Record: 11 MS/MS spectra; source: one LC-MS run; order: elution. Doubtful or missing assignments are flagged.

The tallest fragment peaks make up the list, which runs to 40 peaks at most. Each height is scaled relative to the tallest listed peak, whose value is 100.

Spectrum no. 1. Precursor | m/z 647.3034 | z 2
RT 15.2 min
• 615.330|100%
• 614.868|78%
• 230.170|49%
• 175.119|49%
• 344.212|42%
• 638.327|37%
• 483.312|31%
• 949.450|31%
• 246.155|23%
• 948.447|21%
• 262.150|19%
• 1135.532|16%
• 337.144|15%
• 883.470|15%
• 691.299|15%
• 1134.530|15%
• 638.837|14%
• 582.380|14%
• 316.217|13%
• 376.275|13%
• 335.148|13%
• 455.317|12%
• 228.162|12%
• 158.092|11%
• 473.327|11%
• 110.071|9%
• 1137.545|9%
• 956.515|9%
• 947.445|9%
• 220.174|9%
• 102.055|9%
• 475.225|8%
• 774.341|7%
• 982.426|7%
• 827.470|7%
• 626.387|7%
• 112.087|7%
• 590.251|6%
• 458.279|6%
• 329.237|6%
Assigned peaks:
whole tag 230.170
y1 175.119
y1-NH3 158.092
H immonium 110.071
E immonium 102.055
b5 982.426
R-NH3 immonium 112.087
Best match: [TMT6plex]-C[Carbamidomethyl]WENYHR [0.90]

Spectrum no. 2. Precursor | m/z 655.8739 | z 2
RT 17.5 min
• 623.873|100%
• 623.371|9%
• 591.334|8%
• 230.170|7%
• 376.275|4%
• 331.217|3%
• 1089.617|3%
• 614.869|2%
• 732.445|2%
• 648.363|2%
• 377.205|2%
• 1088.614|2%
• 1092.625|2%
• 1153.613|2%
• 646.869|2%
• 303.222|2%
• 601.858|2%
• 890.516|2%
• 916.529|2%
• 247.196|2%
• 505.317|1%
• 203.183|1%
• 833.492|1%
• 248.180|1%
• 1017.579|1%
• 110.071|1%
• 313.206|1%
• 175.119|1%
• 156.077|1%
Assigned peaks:
precursor-CH4SO^2 623.873
b3 591.334
whole tag 230.170
y1 376.275
b1 331.217
precursor-H2O^2 646.869
a1 303.222
y6-CH4SO 916.529
y2 505.317
y5 833.492
Best match: [TMT6plex]-TM[Oxidation]LTNEK[TMT6plex] [0.40] / [TMT6plex]-TM[Oxidation]TGGIEK[TMT6plex] [0.40] / something else [0.20]

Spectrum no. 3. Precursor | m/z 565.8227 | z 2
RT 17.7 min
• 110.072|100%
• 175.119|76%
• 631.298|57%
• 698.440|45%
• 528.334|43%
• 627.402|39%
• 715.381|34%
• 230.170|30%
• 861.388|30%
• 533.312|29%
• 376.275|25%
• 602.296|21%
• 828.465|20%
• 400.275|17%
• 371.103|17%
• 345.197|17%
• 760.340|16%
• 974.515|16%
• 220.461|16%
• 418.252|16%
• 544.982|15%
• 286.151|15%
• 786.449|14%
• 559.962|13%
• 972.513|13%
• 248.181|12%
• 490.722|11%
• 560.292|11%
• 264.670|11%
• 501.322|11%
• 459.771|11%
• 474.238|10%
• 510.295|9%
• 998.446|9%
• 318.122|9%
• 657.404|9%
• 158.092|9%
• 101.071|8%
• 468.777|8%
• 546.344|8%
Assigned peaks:
y1 175.119
b4 715.381
whole tag 230.170
b3 602.296
b5 828.465
b1 345.197
y2-NH3 286.151
y6 786.449
b2 474.238
y5 657.404
y1-NH3 158.092
Q immonium 101.071
Best match: [TMT6plex]-DEQLIQR [0.99]

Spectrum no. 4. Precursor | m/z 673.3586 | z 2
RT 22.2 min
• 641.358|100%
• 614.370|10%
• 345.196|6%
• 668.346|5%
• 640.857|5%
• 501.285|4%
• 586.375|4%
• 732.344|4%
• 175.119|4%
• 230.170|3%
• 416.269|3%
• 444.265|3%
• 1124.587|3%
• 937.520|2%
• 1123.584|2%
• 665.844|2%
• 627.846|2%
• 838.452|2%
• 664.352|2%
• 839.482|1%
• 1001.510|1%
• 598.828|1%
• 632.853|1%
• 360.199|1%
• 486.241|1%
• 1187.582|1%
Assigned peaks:
precursor-CH4SO^2 641.358
b4 614.370
b1 345.196
y7-CH4SO 668.346
b3 501.285
a4 586.375
y7 732.344
y1 175.119
whole tag 230.170
a2 416.269
b2 444.265
y10-CH4SO 937.520
y9-CH4SO 838.452
precursor-H2O^2 664.352
b7 839.482
y10 1001.510
y3 360.199
Best match: [TMT6plex]-DVGIPGAM[Oxidation]GQR [0.99]

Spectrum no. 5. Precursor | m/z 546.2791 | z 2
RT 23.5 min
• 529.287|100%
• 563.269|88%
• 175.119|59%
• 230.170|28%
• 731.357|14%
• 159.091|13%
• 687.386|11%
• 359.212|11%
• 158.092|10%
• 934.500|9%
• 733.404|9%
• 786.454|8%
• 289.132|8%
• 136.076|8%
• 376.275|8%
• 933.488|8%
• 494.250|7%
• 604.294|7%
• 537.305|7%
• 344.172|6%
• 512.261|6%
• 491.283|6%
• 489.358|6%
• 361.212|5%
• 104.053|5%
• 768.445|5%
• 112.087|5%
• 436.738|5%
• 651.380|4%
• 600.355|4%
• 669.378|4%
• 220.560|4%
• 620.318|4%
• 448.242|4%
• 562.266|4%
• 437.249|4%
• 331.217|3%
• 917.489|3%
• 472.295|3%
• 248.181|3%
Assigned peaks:
y4 529.287
b3 563.269
y1 175.119
whole tag 230.170
b5 731.357
W immonium 159.091
y1-NH3 158.092
y2-NH3 344.172
y4-NH3 512.261
b1 361.212
M immonium 104.053
R-NH3 immonium 112.087
b2 448.242
Best match: [TMT6plex]-MSDPAWR [0.95]

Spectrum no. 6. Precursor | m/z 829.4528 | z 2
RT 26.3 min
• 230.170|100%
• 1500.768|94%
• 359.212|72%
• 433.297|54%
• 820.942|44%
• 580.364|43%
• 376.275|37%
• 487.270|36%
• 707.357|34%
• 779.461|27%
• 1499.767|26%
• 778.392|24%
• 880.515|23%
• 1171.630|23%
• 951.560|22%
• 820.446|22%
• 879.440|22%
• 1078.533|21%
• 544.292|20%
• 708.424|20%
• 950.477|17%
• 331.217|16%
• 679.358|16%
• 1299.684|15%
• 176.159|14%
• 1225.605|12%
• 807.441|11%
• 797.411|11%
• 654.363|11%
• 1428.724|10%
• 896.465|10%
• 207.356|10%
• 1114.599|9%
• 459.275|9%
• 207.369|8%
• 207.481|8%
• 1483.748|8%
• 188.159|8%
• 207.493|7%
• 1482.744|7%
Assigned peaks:
whole tag 230.170
b1 359.212
y2 433.297
precursor-NH3^2 820.942
y3 580.364
y1 376.275
b2 487.270
b4 707.357
y5 779.461
b5 778.392
y6 880.515
y9 1171.630
precursor-H2O^2 820.446
b6 879.440
b8 1078.533
b3 544.292
y4 708.424
b7 950.477
a1 331.217
a4 679.358
y10 1299.684
b9 1225.605
y8 1114.599
a2 459.275
Best match: [TMT6plex]-EQGYATAQFGK[TMT6plex] [0.99]

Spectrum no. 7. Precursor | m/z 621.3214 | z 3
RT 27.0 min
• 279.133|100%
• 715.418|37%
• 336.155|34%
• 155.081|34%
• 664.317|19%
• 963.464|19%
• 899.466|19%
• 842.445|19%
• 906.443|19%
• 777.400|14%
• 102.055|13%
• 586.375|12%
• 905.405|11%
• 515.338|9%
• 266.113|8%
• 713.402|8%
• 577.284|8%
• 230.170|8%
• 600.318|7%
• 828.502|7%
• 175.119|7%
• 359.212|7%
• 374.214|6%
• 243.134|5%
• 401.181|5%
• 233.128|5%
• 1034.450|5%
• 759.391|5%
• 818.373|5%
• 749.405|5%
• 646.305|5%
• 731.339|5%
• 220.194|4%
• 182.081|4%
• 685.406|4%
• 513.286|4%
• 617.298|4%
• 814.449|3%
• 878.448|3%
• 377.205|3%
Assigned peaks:
b5 715.418
E immonium 102.055
b4 586.375
y8 905.405
b3 515.338
whole tag 230.170
b6 828.502
y1 175.119
y3 374.214
y7-NH3^2 401.181
y9 1034.450
y7 818.373
y6 731.339
y5 617.298
Best match: [TMT6plex]-TLAAELESSNNEAQR [0.99]

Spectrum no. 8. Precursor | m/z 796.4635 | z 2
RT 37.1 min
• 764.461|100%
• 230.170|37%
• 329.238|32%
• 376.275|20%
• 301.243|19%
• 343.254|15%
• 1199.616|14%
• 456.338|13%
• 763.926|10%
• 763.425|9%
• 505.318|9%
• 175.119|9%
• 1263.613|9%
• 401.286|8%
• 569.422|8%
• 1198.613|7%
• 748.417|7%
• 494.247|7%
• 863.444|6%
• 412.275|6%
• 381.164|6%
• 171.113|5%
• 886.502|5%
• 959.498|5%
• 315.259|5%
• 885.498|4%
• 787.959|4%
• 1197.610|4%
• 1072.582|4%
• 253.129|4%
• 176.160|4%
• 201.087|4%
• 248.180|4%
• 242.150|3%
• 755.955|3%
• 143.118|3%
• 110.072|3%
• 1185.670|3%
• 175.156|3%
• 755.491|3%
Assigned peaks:
precursor-CH4SO^2 764.461
whole tag 230.170
y1 376.275
b1 343.254
b9-NH3 1199.616
b2 456.338
y2 505.318
b3 569.422
y7-CH4SO 959.498
a1 315.259
y8-CH4SO 1072.582
y9-CH4SO 1185.670
b5 755.491
Best match: [TMT6plex]-LIIGENM[Oxidation]AEK[TMT6plex] [0.99]

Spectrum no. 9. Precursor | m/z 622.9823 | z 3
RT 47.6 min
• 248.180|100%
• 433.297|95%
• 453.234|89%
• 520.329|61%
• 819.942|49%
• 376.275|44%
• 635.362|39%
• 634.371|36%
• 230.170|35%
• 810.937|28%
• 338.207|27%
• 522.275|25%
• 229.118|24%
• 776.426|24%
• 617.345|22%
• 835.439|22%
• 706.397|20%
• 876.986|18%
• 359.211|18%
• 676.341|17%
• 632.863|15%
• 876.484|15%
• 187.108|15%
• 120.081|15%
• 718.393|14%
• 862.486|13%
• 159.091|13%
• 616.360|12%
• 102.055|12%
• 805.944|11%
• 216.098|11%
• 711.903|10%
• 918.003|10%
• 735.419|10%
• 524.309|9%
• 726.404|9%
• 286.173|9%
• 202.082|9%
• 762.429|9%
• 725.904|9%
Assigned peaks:
whole tag 230.170
y6 676.341
F immonium 120.081
E immonium 102.055
Best match: [TMT6plex]-YYVLEM[Oxidation]FPYPSGR [0.60] / something else [0.40]

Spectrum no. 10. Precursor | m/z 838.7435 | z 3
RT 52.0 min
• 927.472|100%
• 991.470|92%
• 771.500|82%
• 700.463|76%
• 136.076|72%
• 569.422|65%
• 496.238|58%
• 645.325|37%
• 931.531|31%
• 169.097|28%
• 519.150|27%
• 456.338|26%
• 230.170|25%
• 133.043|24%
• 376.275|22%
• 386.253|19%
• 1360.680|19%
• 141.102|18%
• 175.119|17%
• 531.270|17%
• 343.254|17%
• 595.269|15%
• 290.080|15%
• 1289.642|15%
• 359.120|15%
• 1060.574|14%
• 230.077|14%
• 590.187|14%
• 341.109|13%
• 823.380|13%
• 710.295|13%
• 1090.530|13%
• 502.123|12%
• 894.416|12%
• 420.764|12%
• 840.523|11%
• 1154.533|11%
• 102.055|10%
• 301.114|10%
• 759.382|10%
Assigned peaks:
y9-CH4SO 927.472
y9 991.470
b5 771.500
b4 700.463
Y immonium 136.076
b3 569.422
y9^2 496.238
b6 931.531
int PA 169.097
int C[Carbamidomethyl]END 519.150
b2 456.338
whole tag 230.170
C(cam) immonium 133.043
b10 1360.680
int PA-CO 141.102
y1 175.119
y5-CH4SO 531.270
b1 343.254
y5 595.269
int C[Carbamidomethyl]E 290.080
b9 1289.642
int END 359.120
b7 1060.574
int ND 230.077
int END-H2O 341.109
y7 823.380
y6 710.295
y10-CH4SO 1090.530
y8 894.416
y10 1154.533
E immonium 102.055
int NDA 301.114
y7-CH4SO 759.382
Best match: [TMT6plex]-ILIMAC[Carbamidomethyl]ENDAYPALDM[Oxidation]AAMR [0.50] / [TMT6plex]-ILIMAC[Carbamidomethyl]ENDAYPALDMAAM[Oxidation]R [0.45]

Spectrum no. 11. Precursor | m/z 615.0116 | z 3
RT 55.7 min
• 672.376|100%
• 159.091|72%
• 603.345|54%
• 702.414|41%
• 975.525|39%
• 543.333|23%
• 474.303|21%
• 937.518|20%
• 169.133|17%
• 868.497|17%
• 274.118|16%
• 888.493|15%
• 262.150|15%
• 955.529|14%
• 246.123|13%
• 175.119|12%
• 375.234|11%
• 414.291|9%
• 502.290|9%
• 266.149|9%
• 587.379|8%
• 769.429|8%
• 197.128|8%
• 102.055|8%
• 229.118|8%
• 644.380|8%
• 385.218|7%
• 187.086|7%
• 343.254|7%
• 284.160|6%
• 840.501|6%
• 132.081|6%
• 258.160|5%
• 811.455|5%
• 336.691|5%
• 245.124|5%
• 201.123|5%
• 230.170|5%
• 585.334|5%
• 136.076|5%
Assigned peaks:
b4 672.376
W immonium 159.091
y5 603.345
y6 702.414
y8 975.525
b3 543.333
y4 474.303
b7-H2O 937.518
int PV-CO 169.133
b6 868.497
int SW 274.118
y7 888.493
y2 262.150
b7 955.529
int SW-CO 246.123
y1 175.119
y3 375.234
b2 414.291
int PVS-H2O 266.149
b5 769.429
int PV 197.128
E immonium 102.055
int VE 229.118
a4 644.380
b1 343.254
int PVS 284.160
a6 840.501
y2-NH3 245.124
int LS 201.123
whole tag 230.170
y5-H2O 585.334
Best match: [TMT6plex]-LAEEPVSWVEVLSR [0.99]

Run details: Derived from Oceanidesulfovibrio marinus. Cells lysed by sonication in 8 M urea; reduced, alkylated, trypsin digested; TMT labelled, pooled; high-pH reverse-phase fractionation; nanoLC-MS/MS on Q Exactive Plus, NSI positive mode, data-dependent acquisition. Conditions of this sample: run type: fraction series; strain: CS1; material: cells. Cleaved with trypsin. Acquisition details: instrument Q Exactive Plus, fragmentation HCD.